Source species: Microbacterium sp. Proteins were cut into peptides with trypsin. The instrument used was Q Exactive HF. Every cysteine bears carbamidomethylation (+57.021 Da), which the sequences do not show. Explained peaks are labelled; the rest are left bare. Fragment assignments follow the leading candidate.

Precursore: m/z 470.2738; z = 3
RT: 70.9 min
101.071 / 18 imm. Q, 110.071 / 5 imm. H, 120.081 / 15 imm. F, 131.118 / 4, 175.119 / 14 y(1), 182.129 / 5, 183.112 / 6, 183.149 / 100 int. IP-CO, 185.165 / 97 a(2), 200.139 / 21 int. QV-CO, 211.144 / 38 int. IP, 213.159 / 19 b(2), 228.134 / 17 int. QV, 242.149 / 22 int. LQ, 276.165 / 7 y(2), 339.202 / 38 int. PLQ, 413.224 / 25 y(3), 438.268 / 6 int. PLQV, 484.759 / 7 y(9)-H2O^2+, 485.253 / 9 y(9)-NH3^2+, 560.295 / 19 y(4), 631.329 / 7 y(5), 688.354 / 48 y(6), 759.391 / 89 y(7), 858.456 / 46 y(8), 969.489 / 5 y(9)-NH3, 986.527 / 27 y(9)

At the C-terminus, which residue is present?
R, that is, arginine.

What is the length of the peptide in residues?
13 amino acid residues.

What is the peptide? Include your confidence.
#1 VIPLQVAGAFHTR (0.99)

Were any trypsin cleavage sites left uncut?
None.